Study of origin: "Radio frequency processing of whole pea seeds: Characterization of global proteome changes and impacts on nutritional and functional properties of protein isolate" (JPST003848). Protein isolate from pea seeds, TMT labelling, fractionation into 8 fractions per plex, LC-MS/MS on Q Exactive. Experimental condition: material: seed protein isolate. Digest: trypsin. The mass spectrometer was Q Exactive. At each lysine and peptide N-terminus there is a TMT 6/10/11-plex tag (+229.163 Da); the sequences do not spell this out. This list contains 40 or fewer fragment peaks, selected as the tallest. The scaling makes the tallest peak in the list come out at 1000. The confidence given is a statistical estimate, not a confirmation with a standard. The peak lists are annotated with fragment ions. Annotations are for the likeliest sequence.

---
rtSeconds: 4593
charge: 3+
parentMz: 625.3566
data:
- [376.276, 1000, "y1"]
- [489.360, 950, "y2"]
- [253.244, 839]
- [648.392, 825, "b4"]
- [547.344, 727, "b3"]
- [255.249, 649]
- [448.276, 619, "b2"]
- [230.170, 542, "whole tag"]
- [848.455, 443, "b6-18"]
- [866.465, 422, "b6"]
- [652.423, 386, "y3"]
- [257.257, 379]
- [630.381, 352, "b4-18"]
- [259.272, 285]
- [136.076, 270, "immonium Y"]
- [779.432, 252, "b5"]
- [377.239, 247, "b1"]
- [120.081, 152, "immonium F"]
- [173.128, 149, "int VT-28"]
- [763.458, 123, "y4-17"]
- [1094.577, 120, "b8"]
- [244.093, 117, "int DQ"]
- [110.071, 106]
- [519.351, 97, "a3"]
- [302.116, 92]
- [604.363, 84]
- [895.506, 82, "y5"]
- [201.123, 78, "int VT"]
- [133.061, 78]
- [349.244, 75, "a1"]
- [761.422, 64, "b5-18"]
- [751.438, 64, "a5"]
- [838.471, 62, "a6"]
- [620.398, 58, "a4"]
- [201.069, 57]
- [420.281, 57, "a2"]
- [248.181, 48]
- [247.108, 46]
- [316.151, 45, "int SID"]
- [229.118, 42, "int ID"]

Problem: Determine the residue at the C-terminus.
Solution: K, that is, lysine.

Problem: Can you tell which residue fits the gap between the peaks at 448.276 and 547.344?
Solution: Gap 99.068: valine (V), residue mass 99.068.

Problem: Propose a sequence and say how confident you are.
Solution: FAVTMSIDQYIK (confident, 99%)

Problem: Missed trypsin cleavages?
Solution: No, none.

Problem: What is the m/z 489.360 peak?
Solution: The signal at m/z 489.360 is annotated y2: the last 2 residues (IK), charge 1+.

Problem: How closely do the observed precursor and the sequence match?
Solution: Theoretical m/z = 625.3548, thus error = +2.9 ppm.

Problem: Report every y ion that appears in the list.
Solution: y1, y2, y3 and y5.